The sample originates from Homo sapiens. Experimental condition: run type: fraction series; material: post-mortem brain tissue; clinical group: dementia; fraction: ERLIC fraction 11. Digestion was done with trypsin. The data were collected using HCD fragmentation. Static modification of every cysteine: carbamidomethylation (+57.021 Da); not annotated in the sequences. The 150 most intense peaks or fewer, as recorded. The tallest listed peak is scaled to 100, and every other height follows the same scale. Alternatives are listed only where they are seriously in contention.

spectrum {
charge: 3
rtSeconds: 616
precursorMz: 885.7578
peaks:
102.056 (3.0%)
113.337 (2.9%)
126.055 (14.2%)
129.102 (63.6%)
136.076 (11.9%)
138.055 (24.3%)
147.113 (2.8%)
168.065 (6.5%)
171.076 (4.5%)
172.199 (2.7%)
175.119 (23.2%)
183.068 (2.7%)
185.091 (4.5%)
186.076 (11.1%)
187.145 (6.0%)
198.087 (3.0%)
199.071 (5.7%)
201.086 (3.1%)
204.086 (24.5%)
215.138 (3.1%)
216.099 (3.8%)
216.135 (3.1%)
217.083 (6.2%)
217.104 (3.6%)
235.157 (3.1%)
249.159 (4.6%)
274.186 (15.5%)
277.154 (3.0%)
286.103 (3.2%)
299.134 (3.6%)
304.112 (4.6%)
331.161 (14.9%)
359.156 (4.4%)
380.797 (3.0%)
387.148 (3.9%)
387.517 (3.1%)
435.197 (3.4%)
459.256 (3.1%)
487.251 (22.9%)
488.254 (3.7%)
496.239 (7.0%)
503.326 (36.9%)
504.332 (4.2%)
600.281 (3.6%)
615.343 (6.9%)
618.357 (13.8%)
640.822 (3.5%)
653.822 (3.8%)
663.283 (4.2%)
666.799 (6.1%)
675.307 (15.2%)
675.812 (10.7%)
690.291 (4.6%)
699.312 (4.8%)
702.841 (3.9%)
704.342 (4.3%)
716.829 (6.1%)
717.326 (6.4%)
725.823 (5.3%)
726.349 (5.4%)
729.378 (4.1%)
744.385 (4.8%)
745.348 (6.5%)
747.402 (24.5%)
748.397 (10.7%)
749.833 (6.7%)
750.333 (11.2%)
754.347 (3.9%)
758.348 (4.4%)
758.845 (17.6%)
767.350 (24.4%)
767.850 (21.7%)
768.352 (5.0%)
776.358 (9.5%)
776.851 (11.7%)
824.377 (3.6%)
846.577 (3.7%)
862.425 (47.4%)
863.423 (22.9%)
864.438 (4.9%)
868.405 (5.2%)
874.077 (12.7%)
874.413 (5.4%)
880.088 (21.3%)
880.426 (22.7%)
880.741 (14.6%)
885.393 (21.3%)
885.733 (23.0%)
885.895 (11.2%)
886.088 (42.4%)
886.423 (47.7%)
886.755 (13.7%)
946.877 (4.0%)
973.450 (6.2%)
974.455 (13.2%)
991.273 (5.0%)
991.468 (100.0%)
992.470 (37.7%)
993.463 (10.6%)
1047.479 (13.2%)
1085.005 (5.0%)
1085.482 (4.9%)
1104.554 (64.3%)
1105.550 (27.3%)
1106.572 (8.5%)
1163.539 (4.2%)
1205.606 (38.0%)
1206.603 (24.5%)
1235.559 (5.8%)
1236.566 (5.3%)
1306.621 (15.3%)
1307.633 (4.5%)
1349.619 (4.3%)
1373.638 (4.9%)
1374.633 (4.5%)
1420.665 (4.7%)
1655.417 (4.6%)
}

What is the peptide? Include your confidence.
KSDGVKESSESTNTTIEDEDTKVR
Posterior probability: 0.99
Other contenders: none

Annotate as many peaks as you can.
102.056 -> imm(E); 175.119 -> y1; 187.145 -> int TI-28; 198.087 -> int TN-18; 199.071 -> int ES-18; 215.138 -> int TI; 216.099 -> int TN; 216.135 -> b2; 217.083 -> int ES; 274.186 -> y2; 286.103 -> int ESS-18; 304.112 -> int ESS; 331.161 -> b3; 359.156 -> int SDGV; 459.256 -> a5; 487.251 -> b5; 488.254 -> b5+i; 496.239 -> y8(2+); 503.326 -> y4; 504.332 -> y4+i; 615.343 -> b6; 618.357 -> y5; 653.822 -> y11(2+); 666.799 -> b13-17(2+); 675.307 -> b13(2+); 675.812 -> b13(2+)+i; 716.829 -> b14-18(2+); 717.326 -> b14-17(2+); 725.823 -> b14(2+); 729.378 -> y6-18; 744.385 -> b7; 747.402 -> y6; 767.350 -> b15-18(2+); 767.850 -> b15-18(2+)+i; 768.352 -> b15-18(2+)+2i; 776.358 -> b15(2+); 824.377 -> b16-17(2+); 862.425 -> y7; 863.423 -> y7+i; 880.088 -> precursor-17(3+); 880.426 -> precursor-17(3+)+i; 973.450 -> y8-18; 974.455 -> y8-17; 991.468 -> y8; 992.470 -> y8+i; 1047.479 -> b10; 1085.005 -> y19(2+); 1104.554 -> y9; 1105.550 -> y9+i; 1205.606 -> y10; 1206.603 -> y10+i; 1235.559 -> b12; 1236.566 -> b12+i; 1306.621 -> y11; 1307.633 -> y11+i; 1349.619 -> b13; 1420.665 -> y12

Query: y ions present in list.
y1, y2, y4, y5, y6, y7, y8, y9, y10, y11, y12 and y19.

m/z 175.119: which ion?
Peak at m/z 175.119, assigned y1: the last residue (R), charge 1+.

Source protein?
Calcium/calmodulin-dependent protein kinase type II subunit alpha (CAMK2A, Q9UQM7), residues 323 to 346.

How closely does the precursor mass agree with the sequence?
theoretical_mz=885.7579; error=-0.1 ppm.